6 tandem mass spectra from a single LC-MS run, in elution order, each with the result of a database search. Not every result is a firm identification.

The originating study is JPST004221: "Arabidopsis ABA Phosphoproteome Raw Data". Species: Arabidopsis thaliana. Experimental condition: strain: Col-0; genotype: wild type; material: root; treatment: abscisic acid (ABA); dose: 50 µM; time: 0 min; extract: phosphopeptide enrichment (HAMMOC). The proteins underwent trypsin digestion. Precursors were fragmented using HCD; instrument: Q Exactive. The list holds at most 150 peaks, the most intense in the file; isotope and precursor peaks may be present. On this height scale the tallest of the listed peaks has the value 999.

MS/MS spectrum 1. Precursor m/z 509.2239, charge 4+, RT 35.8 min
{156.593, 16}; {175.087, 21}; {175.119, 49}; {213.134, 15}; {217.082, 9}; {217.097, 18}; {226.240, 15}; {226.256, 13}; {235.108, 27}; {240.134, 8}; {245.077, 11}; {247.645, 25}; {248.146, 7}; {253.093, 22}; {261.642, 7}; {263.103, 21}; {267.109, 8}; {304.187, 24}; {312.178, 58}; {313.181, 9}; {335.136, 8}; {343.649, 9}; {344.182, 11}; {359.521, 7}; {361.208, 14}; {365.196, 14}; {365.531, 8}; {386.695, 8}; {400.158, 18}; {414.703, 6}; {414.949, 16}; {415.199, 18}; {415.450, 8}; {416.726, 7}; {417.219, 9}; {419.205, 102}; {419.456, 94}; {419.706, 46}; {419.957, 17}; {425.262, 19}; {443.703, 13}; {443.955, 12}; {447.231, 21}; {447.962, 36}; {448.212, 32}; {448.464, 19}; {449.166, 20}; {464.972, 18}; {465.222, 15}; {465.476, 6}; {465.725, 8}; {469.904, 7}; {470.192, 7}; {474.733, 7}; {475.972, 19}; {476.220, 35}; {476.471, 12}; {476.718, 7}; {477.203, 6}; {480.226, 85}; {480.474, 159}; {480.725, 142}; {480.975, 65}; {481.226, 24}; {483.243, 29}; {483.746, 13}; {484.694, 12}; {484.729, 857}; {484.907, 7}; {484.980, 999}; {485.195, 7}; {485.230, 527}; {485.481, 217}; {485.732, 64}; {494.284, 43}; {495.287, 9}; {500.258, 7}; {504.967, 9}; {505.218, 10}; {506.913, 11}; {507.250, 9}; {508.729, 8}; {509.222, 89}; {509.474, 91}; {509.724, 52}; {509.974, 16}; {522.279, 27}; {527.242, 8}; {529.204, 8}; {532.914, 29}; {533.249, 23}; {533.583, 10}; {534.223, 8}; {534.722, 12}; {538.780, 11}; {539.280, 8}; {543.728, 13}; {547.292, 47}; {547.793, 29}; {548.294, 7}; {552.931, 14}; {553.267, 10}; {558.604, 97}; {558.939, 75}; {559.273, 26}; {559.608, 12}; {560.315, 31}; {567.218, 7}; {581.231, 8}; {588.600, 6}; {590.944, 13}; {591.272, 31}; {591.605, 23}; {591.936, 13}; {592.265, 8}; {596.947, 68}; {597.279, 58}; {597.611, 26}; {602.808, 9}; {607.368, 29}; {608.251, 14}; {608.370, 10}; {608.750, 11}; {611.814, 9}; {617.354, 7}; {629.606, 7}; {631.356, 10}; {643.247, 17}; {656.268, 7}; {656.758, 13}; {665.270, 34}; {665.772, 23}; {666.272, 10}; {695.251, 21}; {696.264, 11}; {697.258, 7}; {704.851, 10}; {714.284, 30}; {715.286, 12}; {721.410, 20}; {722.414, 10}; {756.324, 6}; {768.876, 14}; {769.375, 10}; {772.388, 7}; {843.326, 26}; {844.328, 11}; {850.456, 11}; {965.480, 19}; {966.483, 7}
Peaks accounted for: y(1) at 175.12 | y(2) at 312.18 | y(2)²⁺ at 156.59 | y(3) at 425.26 | y(3)²⁺ at 213.13 | y(14)⁴⁺ at 443.70 | y(15)³⁺ at 629.61 | b(2) at 263.10 | b(3) at 400.16 | b(4) at 529.20 | b(5) at 643.25 | b(6) at 714.28 | b(7) at 843.33 | b(9)²⁺ at 543.73 | b(10)²⁺ at 608.25 | b(11)²⁺ at 665.27 | y(4)-H3PO4 at 494.28 | y(4)-H3PO4²⁺ at 247.65 | y(5)-H3PO4 at 607.37 | y(5)-H3PO4²⁺ at 304.19 | y(6)-H3PO4 at 721.41 | y(6)-H3PO4²⁺ at 361.21 | y(7)-H3PO4 at 850.46 | y(8)-H3PO4 at 965.48 | y(8)-H3PO4²⁺ at 483.24 | y(9)-H3PO4²⁺ at 547.29 | y(10)-H3PO4²⁺ at 611.81 | y(13)-H3PO4²⁺ at 768.88 | b(6)-NH3 at 697.26 | b(9)-H2O²⁺ at 534.72 | b(11)-H2O²⁺ at 656.27 | b(11)-NH3²⁺ at 656.76 | b(13)-H3PO4²⁺ at 756.32 | a(2) at 235.11 | p-H3PO4⁴⁺ at 484.73 | p-NH3⁴⁺ at 504.97 | p⁴⁺ at 509.22 | DE-CO internal at 217.08 | DE internal at 245.08 | DH internal at 253.09 | HE internal at 267.11 | y(4)-H3PO4²⁺ isotope at 248.15 | y(2) isotope at 313.18 | y(14)⁴⁺ isotope at 443.96 | y(8)-H3PO4²⁺ isotope at 483.75 | p-H3PO4⁴⁺ isotope at 484.98 | p-H3PO4⁴⁺ 2nd isotope at 485.23 | p-H3PO4⁴⁺ 3rd isotope at 485.48 | y(4)-H3PO4 isotope at 495.29 | p-NH3⁴⁺ isotope at 505.22 | p⁴⁺ isotope at 509.47 | p⁴⁺ 2nd isotope at 509.72 | p⁴⁺ 3rd isotope at 509.97 | y(9)-H3PO4²⁺ isotope at 547.79 | y(9)-H3PO4²⁺ 2nd isotope at 548.29 | y(5)-H3PO4 isotope at 608.37 | b(10)²⁺ isotope at 608.75 | b(11)²⁺ isotope at 665.77 | b(11)²⁺ 2nd isotope at 666.27 | b(6) isotope at 715.29 | y(6)-H3PO4 isotope at 722.41 | y(13)-H3PO4²⁺ isotope at 769.38 | b(7) isotope at 844.33 | y(8)-H3PO4 isotope at 966.48
Leading candidate: FDHENAEKDENLS(+79.97)LHR
ID confidence: 0.99
Elemental formula: C82H125N26O33P
Bonds covered: 13 of 15

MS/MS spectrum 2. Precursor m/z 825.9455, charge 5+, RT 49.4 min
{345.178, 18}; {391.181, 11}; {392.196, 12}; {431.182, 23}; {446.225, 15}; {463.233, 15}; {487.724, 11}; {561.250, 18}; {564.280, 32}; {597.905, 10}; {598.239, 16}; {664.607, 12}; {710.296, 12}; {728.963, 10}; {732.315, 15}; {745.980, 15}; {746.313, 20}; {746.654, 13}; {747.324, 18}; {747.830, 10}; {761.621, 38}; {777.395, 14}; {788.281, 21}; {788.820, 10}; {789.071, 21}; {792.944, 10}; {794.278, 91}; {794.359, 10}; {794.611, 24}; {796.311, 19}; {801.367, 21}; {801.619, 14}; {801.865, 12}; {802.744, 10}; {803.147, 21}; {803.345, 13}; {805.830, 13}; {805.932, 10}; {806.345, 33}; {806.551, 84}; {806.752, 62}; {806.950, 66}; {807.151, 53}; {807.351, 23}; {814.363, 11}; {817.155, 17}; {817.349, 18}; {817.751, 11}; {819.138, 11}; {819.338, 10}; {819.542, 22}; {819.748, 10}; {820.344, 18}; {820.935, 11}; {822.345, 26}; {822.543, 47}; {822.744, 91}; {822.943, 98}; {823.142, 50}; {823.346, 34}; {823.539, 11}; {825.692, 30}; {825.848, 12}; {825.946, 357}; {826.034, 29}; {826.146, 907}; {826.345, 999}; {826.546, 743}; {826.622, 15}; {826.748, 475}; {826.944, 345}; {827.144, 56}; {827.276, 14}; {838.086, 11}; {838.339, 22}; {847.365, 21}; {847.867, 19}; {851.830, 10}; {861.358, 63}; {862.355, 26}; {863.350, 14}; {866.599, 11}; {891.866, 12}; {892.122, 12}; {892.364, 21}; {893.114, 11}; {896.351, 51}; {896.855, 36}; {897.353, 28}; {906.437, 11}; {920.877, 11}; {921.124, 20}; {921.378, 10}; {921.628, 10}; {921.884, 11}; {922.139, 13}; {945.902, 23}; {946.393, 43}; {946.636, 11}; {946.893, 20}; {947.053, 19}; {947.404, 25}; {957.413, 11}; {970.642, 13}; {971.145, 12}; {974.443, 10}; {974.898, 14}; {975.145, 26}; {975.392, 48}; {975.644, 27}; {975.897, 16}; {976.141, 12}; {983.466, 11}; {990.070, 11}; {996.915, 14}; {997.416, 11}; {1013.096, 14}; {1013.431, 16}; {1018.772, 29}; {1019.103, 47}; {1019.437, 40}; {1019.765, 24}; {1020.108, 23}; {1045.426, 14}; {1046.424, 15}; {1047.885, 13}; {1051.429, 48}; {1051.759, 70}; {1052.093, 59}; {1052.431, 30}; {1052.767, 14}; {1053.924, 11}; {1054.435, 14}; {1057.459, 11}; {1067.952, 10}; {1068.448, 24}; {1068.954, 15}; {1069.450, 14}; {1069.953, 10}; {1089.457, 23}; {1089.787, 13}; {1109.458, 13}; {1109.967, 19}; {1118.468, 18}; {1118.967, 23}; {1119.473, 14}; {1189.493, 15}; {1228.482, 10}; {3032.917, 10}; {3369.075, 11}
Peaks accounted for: y(4) at 392.20 | y(5) at 463.23 | y(6) at 564.28 | y(8) at 777.40 | y(9) at 906.44 | y(14)²⁺ at 796.31 | y(16)²⁺ at 896.35 | y(16)³⁺ at 597.91 | y(18)³⁺ at 664.61 | y(19)²⁺ at 1053.92 | y(25)³⁺ at 946.39 | y(28)³⁺ at 1051.43 | b(3) at 345.18 | b(4) at 446.23 | b(5) at 561.25 | b(7) at 732.32 | b(8) at 861.36 | b(8)²⁺ at 431.18 | b(9) at 974.44 | b(9)²⁺ at 487.72 | b(17)²⁺ at 945.90 | b(19)²⁺ at 1067.95 | b(20)²⁺ at 1118.47 | b(20)³⁺ at 745.98 | b(25)³⁺ at 947.05 | y(15)-H2O²⁺ at 851.83 | y(16)-H3PO4²⁺ at 847.37 | y(19)-NH3²⁺ at 1045.43 | b(9)-NH3 at 957.41 | b(20)-H2O²⁺ at 1109.46 | p-H3PO4⁵⁺ at 806.35 | p-H2O⁵⁺ at 822.35 | p-NH3⁵⁺ at 822.54 | p⁵⁺ at 825.95 | y(16)³⁺ isotope at 598.24 | b(20)³⁺ isotope at 746.31 | b(20)³⁺ 2nd isotope at 746.65 | p-H3PO4⁵⁺ isotope at 806.55 | p-H3PO4⁵⁺ 2nd isotope at 806.75 | p-H3PO4⁵⁺ 3rd isotope at 806.95 | p-NH3⁵⁺ isotope at 822.74 | p-NH3⁵⁺ 2nd isotope at 822.94 | p-NH3⁵⁺ 3rd isotope at 823.14 | p⁵⁺ isotope at 826.15 | p⁵⁺ 2nd isotope at 826.35 | p⁵⁺ 3rd isotope at 826.55 | y(16)-H3PO4²⁺ isotope at 847.87 | b(8) isotope at 862.36 | y(16)²⁺ isotope at 896.86 | y(16)²⁺ 2nd isotope at 897.35 | y(28)³⁺ isotope at 1051.76 | y(28)³⁺ 2nd isotope at 1052.09 | y(28)³⁺ 3rd isotope at 1052.43 | y(19)²⁺ isotope at 1054.44 | b(20)-H2O²⁺ isotope at 1109.97 | b(20)²⁺ isotope at 1118.97 | b(20)²⁺ 2nd isotope at 1119.47
Leading candidate: TKDTDGNEIGEETKDEQEDTVAEHS(+79.97)DHEENVTAMGGK
ID confidence: 0.99
Elemental formula: C161H254N47O76PS
Bonds covered: 19 of 36

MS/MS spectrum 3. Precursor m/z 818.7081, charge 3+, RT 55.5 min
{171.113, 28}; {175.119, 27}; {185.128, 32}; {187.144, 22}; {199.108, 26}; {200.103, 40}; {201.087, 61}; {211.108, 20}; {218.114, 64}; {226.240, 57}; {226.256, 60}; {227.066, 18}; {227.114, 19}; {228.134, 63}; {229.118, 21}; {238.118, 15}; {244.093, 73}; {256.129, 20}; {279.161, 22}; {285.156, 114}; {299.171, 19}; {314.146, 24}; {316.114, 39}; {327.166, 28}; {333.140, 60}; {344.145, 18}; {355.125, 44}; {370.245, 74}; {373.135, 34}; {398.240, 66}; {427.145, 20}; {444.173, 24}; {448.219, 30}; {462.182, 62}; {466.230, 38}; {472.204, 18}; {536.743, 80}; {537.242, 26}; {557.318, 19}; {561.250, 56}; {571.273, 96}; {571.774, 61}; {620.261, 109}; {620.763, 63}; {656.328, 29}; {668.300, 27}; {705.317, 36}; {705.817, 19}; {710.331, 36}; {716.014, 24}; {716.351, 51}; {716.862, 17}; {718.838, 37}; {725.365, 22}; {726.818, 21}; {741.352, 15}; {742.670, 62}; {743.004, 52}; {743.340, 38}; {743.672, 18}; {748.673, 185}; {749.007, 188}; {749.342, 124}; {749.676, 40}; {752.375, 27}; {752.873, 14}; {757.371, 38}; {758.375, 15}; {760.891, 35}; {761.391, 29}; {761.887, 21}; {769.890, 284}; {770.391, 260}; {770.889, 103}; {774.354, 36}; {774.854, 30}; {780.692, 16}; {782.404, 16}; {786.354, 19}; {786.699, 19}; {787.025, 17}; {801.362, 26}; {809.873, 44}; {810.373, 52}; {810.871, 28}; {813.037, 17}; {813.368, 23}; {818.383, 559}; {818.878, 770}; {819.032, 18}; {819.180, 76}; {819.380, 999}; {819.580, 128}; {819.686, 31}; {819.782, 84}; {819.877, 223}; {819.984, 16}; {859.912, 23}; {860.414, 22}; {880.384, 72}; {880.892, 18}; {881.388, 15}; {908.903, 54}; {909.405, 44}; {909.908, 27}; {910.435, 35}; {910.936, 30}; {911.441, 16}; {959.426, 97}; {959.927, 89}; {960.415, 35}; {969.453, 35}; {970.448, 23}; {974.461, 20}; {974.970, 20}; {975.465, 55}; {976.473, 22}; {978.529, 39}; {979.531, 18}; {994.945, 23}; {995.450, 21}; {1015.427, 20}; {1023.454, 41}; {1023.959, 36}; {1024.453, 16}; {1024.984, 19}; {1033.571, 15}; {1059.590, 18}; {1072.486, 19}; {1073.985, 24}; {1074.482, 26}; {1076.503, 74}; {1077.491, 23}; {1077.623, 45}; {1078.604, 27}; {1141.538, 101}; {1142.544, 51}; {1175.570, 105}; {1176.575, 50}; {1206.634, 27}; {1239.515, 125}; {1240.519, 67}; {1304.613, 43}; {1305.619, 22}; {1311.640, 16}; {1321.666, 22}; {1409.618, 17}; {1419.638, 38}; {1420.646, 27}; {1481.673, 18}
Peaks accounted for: y(1) at 175.12 | y(4) at 557.32 | y(4)²⁺ at 279.16 | y(17)²⁺ at 908.90 | y(18)²⁺ at 959.43 | y(19)²⁺ at 994.95 | y(20)²⁺ at 1023.45 | y(21)²⁺ at 1073.99 | y(22)³⁺ at 748.67 | b(2) at 211.11 | b(5) at 466.23 | y(17)-H3PO4²⁺ at 859.91 | y(18)-H3PO4²⁺ at 910.44 | y(20)-H3PO4²⁺ at 974.46 | y(21)-H3PO4²⁺ at 1024.98 | b(5)-H2O at 448.22 | y(22)³⁺ isotope at 749.01 | y(22)³⁺ 2nd isotope at 749.34 | y(22)³⁺ 3rd isotope at 749.68 | y(17)-H3PO4²⁺ isotope at 860.41 | y(17)²⁺ isotope at 909.41 | y(17)²⁺ 2nd isotope at 909.91 | y(18)-H3PO4²⁺ isotope at 910.94 | y(18)-H3PO4²⁺ 2nd isotope at 911.44 | y(18)²⁺ isotope at 959.93 | y(20)-H3PO4²⁺ isotope at 974.97 | y(19)²⁺ isotope at 995.45 | y(20)²⁺ isotope at 1023.96 | y(20)²⁺ 2nd isotope at 1024.45 | y(21)²⁺ isotope at 1074.48
Leading candidate: (-17.03)-QVPTGATGTATYSGNAAQGT(+79.97)PERR
ID confidence: 0.65
Not ruled out: (-17.03)-QVPTGATGTATYS(+79.97)GNAAQGTPERR (0.15)
Same sequence; the site is what is uncertain.

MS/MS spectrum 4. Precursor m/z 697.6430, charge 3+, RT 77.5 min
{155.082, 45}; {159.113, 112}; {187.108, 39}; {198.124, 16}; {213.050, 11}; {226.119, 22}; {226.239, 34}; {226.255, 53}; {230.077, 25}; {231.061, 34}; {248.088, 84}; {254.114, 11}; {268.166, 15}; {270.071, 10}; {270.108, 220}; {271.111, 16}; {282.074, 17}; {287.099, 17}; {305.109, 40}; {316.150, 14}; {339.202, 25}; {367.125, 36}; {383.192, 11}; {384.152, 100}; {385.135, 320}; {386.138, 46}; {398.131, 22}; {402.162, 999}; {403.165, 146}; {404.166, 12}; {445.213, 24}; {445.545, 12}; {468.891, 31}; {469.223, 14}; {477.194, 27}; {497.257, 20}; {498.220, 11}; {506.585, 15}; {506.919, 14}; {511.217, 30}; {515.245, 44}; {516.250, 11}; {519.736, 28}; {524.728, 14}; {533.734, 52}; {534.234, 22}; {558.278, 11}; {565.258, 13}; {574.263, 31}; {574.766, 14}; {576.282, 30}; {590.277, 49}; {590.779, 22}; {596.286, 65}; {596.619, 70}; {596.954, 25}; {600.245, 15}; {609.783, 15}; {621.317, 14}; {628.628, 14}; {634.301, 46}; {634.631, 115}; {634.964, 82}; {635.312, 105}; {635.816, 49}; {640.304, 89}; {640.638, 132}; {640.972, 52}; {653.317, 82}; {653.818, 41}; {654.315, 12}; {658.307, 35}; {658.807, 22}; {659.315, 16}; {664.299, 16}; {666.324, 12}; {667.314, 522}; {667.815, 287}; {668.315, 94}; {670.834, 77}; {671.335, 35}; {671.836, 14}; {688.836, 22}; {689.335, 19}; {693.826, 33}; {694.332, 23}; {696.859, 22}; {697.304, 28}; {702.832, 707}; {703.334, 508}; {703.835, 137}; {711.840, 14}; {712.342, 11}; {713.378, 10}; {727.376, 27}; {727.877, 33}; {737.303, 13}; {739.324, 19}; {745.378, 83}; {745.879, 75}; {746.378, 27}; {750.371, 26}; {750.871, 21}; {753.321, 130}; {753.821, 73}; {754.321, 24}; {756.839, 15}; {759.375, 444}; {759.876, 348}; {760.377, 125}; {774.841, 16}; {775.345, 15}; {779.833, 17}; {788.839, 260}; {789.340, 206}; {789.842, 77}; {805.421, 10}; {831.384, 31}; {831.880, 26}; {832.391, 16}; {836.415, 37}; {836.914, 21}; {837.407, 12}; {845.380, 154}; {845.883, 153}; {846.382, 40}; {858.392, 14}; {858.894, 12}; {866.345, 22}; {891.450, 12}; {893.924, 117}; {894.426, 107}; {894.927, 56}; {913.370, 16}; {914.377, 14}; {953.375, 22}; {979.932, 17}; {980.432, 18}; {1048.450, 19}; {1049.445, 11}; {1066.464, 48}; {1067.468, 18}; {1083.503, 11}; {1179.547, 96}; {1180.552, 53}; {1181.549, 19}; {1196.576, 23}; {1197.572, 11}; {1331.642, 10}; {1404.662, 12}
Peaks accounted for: -
Leading candidate: unknown

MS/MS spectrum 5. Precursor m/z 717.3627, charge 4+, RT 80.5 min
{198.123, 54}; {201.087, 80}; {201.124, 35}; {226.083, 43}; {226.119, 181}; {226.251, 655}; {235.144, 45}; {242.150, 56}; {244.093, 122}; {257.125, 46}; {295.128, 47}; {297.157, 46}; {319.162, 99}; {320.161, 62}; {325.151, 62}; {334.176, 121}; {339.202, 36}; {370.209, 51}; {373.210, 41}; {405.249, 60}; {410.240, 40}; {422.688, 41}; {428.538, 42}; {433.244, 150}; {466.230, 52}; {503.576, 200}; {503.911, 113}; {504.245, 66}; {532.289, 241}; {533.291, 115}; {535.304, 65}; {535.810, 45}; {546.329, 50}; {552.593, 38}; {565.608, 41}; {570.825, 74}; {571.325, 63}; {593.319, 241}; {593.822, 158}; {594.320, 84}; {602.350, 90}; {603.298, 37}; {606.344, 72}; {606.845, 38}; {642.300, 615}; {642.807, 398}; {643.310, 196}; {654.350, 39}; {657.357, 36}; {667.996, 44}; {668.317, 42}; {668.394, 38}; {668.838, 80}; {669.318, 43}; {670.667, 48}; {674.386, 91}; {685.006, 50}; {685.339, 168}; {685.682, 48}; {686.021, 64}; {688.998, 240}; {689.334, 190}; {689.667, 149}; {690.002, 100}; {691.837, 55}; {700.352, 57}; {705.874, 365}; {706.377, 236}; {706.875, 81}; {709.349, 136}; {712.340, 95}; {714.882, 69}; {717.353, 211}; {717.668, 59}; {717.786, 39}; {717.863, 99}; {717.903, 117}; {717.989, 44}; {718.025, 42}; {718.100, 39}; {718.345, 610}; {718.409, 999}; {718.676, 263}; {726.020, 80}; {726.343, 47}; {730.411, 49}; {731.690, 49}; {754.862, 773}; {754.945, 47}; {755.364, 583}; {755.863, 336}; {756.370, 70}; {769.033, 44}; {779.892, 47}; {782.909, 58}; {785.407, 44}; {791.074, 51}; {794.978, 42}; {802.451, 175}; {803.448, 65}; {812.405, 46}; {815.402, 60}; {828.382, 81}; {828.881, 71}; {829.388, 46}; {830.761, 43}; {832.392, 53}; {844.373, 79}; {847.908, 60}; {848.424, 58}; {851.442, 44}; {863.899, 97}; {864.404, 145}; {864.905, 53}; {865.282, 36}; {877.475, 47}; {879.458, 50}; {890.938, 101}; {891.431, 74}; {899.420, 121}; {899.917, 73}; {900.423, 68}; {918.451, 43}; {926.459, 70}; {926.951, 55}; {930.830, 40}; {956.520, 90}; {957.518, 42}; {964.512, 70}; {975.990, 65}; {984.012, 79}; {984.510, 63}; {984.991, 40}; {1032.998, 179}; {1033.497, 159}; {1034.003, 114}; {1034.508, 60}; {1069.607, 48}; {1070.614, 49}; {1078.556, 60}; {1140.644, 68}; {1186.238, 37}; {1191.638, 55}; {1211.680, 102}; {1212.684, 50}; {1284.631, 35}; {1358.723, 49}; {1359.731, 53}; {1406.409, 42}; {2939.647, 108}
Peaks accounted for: y(4) at 532.29 | y(10)²⁺ at 642.30 | y(10)³⁺ at 428.54 | y(12)²⁺ at 754.86 | y(12)³⁺ at 503.58 | y(13)²⁺ at 828.38 | y(13)³⁺ at 552.59 | y(14)²⁺ at 863.90 | y(15)²⁺ at 899.42 | y(18)²⁺ at 1033.00 | y(18)³⁺ at 689.00 | y(19)³⁺ at 731.69 | y(24)³⁺ at 918.45 | b(3) at 334.18 | b(4) at 433.24 | b(5) at 546.33 | b(6) at 674.39 | b(7) at 802.45 | b(9) at 956.52 | b(10) at 1069.61 | b(11) at 1140.64 | b(12) at 1211.68 | b(13) at 1358.72 | y(10)-H3PO4²⁺ at 593.32 | y(12)-H3PO4²⁺ at 705.87 | y(18)-H3PO4²⁺ at 984.01 | b(6)-NH3 at 657.36 | b(7)-NH3 at 785.41 | a(4) at 405.25 | QP-CO internal at 198.12 | QP internal at 226.12 | LQ internal at 242.15 | QQ internal at 257.13 | GYV internal at 320.16 | PGLA internal at 339.20 | LQQ internal at 370.21 | PGLAA internal at 410.24 | y(12)³⁺ isotope at 503.91 | y(12)³⁺ 2nd isotope at 504.25 | y(4) isotope at 533.29 | y(10)-H3PO4²⁺ isotope at 593.82 | y(10)-H3PO4²⁺ 2nd isotope at 594.32 | y(10)²⁺ isotope at 642.81 | y(10)²⁺ 2nd isotope at 643.31 | y(18)³⁺ isotope at 689.33 | y(18)³⁺ 2nd isotope at 689.67 | y(18)³⁺ 3rd isotope at 690.00 | y(12)-H3PO4²⁺ isotope at 706.38 | y(12)-H3PO4²⁺ 2nd isotope at 706.88 | y(12)²⁺ isotope at 755.36 | y(12)²⁺ 2nd isotope at 755.86 | y(12)²⁺ 3rd isotope at 756.37 | b(7) isotope at 803.45 | y(13)²⁺ isotope at 828.88 | y(13)²⁺ 2nd isotope at 829.39 | y(14)²⁺ isotope at 864.40 | y(14)²⁺ 2nd isotope at 864.91 | y(15)²⁺ isotope at 899.92 | y(15)²⁺ 2nd isotope at 900.42 | b(9) isotope at 957.52 | y(18)-H3PO4²⁺ isotope at 984.51 | y(18)²⁺ isotope at 1033.50 | y(18)²⁺ 2nd isotope at 1034.00 | y(18)²⁺ 3rd isotope at 1034.51 | b(10) isotope at 1070.61 | b(12) isotope at 1212.68 | b(13) isotope at 1359.73
Leading candidate: IGYVLQQPGLAAM(+15.99)PQPPPRHS(+79.97)PPYR
ID confidence: 0.99
Elemental formula: C127H197N36O36PS
Bonds covered: 13 of 24

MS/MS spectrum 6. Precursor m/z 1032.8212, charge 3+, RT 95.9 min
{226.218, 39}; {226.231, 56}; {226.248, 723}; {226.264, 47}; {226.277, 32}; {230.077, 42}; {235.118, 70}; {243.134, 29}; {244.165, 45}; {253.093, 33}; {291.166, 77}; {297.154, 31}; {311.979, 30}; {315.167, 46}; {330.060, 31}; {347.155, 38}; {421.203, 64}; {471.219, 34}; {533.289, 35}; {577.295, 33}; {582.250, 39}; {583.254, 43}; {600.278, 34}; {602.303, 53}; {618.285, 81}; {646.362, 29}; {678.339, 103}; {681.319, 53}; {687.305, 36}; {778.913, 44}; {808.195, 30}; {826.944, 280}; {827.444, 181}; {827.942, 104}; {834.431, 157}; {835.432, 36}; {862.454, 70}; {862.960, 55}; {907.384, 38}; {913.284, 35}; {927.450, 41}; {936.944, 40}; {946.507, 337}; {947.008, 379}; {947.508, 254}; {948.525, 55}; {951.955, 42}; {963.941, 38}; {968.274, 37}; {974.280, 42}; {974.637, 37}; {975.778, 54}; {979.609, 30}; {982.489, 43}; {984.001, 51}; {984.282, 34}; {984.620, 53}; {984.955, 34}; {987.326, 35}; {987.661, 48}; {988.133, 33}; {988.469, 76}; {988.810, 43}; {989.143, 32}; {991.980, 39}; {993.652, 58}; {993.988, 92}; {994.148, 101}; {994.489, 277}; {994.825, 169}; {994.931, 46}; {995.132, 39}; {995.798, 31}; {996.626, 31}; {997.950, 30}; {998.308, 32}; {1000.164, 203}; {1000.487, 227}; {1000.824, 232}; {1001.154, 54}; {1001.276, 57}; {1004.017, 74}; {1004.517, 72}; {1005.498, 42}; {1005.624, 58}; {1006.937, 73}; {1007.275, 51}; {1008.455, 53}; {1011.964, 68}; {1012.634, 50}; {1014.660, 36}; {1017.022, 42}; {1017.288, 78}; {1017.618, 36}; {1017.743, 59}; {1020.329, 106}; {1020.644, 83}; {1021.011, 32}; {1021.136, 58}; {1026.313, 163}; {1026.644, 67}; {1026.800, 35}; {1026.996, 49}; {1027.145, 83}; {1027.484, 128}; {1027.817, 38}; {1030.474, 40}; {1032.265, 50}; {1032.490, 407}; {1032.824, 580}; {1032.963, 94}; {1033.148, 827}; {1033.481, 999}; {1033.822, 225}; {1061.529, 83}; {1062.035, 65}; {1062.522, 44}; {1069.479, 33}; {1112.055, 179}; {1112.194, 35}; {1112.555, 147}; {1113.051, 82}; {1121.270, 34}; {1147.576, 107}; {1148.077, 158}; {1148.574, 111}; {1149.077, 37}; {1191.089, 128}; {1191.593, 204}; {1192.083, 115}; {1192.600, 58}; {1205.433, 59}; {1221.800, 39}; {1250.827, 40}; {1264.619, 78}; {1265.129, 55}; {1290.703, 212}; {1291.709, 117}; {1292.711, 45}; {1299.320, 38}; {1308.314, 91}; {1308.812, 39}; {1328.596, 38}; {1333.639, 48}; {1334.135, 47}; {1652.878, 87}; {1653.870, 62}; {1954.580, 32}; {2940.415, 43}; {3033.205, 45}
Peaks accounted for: y(3) at 291.17 | y(7) at 577.30 | y(8) at 678.34 | y(10) at 834.43 | y(14) at 1290.70 | y(17) at 1652.88 | y(17)²⁺ at 826.94 | y(18)²⁺ at 862.45 | y(20)²⁺ at 946.51 | y(21)²⁺ at 1004.02 | y(22)²⁺ at 1061.53 | y(23)²⁺ at 1112.06 | y(24)²⁺ at 1147.58 | y(25)²⁺ at 1191.09 | y(26)²⁺ at 1264.62 | b(3) at 315.17 | b(11) at 1205.43 | b(3)-H2O at 297.15 | b(5)-H3PO4 at 471.22 | b(6)-H3PO4 at 618.29 | p-H3PO4³⁺ at 1000.16 | p-H2O³⁺ at 1026.80 | PAAPHQ internal at 602.30 | y(17)²⁺ isotope at 827.44 | y(17)²⁺ 2nd isotope at 827.94 | y(10) isotope at 835.43 | y(18)²⁺ isotope at 862.96 | y(20)²⁺ isotope at 947.01 | y(20)²⁺ 2nd isotope at 947.51 | y(21)²⁺ isotope at 1004.52 | y(22)²⁺ isotope at 1062.04 | y(23)²⁺ isotope at 1112.56 | y(23)²⁺ 2nd isotope at 1113.05 | y(24)²⁺ isotope at 1148.08 | y(24)²⁺ 2nd isotope at 1148.57 | y(24)²⁺ 3rd isotope at 1149.08 | y(25)²⁺ isotope at 1191.59 | y(26)²⁺ isotope at 1265.13 | y(14) isotope at 1291.71 | y(14) 2nd isotope at 1292.71 | y(17) isotope at 1653.87
Leading candidate: LSNS(+79.97)SFSATDDPAAPHQPFVIGVTGGTASGK
ID confidence: 0.50
Not ruled out: LSNSS(+79.97)FSATDDPAAPHQPFVIGVTGGTASGK (0.35); LS(+79.97)NSSFSATDDPAAPHQPFVIGVTGGTASGK (0.15)
Same sequence; the site is what is uncertain.
Protein: Uridine/cytidine kinase UKL1, chloroplastic (UKL2, Q9LK34)